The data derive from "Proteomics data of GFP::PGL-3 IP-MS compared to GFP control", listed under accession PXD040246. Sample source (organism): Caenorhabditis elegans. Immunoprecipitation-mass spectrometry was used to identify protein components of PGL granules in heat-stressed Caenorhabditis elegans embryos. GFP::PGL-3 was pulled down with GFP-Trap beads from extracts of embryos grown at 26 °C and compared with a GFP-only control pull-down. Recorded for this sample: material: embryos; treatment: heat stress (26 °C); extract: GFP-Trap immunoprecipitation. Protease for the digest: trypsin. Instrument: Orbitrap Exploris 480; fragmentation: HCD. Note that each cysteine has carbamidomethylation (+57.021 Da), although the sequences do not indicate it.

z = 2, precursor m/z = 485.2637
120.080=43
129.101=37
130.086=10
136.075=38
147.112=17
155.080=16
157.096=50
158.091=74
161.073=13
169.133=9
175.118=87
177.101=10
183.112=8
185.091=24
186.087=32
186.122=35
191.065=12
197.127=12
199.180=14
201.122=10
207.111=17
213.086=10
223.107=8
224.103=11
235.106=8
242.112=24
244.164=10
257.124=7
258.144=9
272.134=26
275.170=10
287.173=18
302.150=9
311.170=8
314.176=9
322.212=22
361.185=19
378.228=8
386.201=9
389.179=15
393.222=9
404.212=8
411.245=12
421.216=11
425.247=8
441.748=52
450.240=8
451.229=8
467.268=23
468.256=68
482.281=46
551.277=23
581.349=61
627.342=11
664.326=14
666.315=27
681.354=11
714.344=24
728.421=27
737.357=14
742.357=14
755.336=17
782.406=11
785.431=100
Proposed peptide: SPGFVAHVR
Conf.: fairly high, 90%
Mods: none
Monoisotopic mass: 968.5192 Da
Error: -6.5 ppm
Matched intensity: 48%
Bond coverage: 7 of 8
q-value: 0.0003
Organism: Caenorhabditis elegans
Residues whose order the peaks leave open: H7-V8
Peaks accounted for:
120.080: immonium F
155.080: int. PG
157.096: a(2)
158.091: y(1)-NH3
175.118: y(1)
185.091: b(2)
224.103: b(3)-H2O
242.112: b(3)
302.150: int. PGF
361.185: a(4)
389.179: b(4)
393.222: y(7)(2+)
411.245: y(3)
441.748: y(8)(2+)
482.281: y(4)
581.349: y(5)
728.421: y(6)
785.431: y(7)